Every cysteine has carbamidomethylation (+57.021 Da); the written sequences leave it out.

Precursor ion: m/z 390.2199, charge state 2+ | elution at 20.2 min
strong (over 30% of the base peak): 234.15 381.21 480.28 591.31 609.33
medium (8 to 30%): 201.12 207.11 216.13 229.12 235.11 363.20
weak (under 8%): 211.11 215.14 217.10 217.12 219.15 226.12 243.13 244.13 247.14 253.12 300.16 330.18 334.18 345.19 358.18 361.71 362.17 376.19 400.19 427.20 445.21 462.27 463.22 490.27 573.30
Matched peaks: 201.12: int. EV-CO | 207.11: int. FS-CO | 211.11: int. EV-H2O | 215.14: int. LE-CO | 216.13: y2-H2O | 217.10: int. FS-H2O | 217.12: y2-NH3 | 219.15: int. VF-CO | 229.12: int. EV | 234.15: y2 | 235.11: int. FS | 243.13: int. LE | 247.14: int. VF | 300.16: b3 | 334.18: int. VFS | 358.18: int. EVF-H2O | 361.71: y6²⁺ | 363.20: y3-H2O | 376.19: int. EVF | 381.21: y3 | 462.27: y4-H2O | 463.22: int. EVFS | 480.28: y4 | 591.31: y5-H2O | 609.33: y5
First choice: GLEVFSK
P(correct): 0.99
Next best: none
Modifications: none | Elemental formula: C36H58N8O11 | Precursor error: +3.5 ppm | Explained intensity: 97% | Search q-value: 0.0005 | Protein match: Apolipophorin isoform X1 (LOC113521068, A0A6J1X726) | Residues: 1315-1321 | Taxon: Galleria mellonella | Precursor neutral mass: 778.425 Da

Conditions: Taxon: Galleria mellonella. Conditions of this sample: material: saliva; time: larva; medium: beeswax. Proteins were subjected to digestion with trypsin. Instrument for these spectra: Q Exactive HF.